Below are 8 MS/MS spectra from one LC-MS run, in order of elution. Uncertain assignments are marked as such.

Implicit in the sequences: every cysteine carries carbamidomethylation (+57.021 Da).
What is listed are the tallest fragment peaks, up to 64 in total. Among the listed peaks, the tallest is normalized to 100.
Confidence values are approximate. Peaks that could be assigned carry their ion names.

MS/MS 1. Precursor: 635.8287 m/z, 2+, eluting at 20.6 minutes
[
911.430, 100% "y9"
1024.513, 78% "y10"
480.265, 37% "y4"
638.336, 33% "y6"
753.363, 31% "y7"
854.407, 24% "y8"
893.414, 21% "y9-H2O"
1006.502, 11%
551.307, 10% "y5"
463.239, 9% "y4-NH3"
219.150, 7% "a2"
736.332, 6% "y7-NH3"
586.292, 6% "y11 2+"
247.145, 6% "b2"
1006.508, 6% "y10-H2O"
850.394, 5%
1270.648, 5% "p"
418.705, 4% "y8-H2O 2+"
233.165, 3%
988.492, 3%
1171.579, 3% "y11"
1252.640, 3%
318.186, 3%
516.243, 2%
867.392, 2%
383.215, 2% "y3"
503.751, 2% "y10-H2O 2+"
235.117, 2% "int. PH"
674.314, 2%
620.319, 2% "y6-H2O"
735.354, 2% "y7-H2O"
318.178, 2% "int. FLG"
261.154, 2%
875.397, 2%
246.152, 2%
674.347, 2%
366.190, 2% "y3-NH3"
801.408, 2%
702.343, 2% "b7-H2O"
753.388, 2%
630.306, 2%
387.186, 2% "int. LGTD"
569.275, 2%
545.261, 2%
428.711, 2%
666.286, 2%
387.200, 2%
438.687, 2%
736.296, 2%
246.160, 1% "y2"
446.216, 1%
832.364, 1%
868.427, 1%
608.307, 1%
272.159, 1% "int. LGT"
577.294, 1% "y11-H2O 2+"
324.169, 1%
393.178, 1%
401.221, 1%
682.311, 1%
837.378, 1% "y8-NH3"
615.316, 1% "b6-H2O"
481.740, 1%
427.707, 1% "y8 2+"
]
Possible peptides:
1. VFLGTDSAPHAR (confidence 99%)
PTMs: none
Bonds covered: 10 of 11

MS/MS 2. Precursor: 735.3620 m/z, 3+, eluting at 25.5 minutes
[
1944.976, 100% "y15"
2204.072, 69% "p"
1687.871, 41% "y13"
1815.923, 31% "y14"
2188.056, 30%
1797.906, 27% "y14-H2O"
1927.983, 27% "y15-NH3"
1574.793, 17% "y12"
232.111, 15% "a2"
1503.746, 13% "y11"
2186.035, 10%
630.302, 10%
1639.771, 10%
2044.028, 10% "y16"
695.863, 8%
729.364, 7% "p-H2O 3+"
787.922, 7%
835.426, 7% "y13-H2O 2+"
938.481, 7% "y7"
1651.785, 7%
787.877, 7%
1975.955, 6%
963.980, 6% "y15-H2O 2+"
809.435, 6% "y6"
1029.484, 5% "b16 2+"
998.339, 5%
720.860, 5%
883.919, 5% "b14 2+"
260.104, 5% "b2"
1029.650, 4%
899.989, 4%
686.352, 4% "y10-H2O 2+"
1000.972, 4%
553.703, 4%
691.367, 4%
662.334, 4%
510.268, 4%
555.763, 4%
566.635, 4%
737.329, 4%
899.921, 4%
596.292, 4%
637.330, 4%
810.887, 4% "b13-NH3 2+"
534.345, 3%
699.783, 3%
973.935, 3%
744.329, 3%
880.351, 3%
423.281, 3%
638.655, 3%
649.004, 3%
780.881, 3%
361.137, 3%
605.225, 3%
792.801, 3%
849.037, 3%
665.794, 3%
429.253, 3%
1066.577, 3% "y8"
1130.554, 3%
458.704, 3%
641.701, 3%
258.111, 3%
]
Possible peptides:
1. CVEQLANWHKELEEYKK (confidence 99%)
PTMs: only the fixed ones
Bonds covered: 11 of 16

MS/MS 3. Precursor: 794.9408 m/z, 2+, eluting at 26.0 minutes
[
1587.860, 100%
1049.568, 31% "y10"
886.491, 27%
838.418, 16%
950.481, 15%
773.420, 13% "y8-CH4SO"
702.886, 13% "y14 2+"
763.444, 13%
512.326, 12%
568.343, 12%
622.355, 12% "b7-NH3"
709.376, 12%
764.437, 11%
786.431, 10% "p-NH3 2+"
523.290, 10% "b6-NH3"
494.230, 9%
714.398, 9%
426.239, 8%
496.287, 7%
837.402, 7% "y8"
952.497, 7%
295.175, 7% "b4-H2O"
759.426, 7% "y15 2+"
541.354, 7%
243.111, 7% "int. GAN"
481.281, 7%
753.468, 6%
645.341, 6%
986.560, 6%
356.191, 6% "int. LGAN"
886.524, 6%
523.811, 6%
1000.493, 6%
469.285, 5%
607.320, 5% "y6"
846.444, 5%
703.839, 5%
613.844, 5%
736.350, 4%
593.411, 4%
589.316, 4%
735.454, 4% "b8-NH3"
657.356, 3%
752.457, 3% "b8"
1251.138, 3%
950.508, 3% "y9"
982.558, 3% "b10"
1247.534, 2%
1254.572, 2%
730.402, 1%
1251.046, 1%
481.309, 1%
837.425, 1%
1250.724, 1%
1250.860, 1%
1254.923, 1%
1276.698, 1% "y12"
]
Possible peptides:
1. ALGANLVLTEGAKGM[Oxidation]K (confidence 90%)
PTMs: oxidation on M15
Bonds covered: 7 of 15

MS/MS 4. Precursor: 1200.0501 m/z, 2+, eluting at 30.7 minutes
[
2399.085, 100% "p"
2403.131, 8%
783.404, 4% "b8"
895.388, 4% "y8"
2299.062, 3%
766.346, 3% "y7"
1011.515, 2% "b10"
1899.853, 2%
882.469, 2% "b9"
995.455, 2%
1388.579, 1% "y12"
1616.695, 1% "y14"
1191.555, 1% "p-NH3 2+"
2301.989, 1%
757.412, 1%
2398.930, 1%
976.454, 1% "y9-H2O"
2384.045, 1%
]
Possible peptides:
1. ALQGEQGVVECAYVEGDGQYAR (confidence 60%)

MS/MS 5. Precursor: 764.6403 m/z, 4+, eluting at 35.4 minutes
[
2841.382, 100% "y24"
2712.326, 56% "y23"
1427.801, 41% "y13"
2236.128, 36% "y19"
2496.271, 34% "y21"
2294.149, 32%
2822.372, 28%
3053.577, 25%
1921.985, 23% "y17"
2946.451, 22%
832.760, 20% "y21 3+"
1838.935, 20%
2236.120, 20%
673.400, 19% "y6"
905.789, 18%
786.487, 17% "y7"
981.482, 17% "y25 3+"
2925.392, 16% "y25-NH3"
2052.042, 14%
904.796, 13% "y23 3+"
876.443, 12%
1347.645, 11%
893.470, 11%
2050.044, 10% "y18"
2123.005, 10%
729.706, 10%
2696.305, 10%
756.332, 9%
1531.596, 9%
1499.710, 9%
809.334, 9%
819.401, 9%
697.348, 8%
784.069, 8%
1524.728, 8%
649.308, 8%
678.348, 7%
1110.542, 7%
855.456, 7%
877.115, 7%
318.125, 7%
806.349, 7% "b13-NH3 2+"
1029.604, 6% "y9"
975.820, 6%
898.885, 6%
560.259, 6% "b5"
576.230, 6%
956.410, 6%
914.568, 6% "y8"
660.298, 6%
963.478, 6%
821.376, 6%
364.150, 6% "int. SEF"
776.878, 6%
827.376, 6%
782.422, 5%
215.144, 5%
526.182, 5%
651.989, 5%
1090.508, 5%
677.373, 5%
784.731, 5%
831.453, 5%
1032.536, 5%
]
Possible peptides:
1. ITESEFLWQHNQDPMAVDKLAEGIRK (confidence 90%)
PTMs: none
Bonds covered: 12 of 25

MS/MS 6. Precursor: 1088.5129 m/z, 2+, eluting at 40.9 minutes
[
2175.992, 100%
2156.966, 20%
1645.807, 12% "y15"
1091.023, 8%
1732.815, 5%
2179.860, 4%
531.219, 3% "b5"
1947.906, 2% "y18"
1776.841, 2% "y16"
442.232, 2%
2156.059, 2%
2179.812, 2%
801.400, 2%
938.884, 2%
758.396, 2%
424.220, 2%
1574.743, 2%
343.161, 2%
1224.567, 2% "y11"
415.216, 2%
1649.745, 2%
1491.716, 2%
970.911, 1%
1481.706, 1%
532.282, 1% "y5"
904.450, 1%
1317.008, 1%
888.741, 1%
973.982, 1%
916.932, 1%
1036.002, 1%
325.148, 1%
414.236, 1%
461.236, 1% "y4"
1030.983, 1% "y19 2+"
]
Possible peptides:
1. DLGNMPPNICNAAYLASQAR (confidence 90%)
PTMs: only the fixed ones
Bonds covered: 7 of 19

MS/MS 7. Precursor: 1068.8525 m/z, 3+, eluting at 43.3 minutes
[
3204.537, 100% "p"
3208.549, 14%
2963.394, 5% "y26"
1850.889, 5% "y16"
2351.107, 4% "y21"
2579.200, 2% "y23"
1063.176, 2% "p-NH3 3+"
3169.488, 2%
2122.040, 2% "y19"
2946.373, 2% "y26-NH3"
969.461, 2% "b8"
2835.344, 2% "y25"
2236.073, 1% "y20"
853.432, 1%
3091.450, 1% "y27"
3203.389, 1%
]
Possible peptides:
1. IQQQQDIDNGTLPDFISETASIRDADWK (confidence 90%)
PTMs: none
Bonds covered: 8 of 27

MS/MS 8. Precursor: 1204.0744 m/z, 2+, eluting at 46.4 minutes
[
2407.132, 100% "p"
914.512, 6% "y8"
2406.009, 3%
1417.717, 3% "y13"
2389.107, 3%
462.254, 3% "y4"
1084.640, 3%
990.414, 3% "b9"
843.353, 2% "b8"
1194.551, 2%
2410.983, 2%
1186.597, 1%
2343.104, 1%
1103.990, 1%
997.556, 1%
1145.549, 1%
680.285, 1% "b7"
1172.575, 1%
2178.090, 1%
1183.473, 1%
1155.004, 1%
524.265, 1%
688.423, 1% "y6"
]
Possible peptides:
1. VSGGSYEYFEGM[Oxidation]GLPELISEVK (confidence 90%)
PTMs: oxidation on M12
Bonds covered: 6 of 21

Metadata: The study covers Saccharomyces cerevisiae and Escherichia coli str. K-12 substr. W3110. Ball-mill lysis, acetone or methanol/chloroform protein extraction, click-chemistry biotin tagging, enrichment on amino acid-blocked streptavidin beads with DTT elution, FASP tryptic digestion; nanoLC timsTOF Pro in PASEF mode. Conditions of this sample: extract: newly synthesised protein eluate (amino acid-blocked streptavidin beads). Digestion of the proteins employed trypsin. Analysis was carried out on Bruker Daltonics timsTOF series.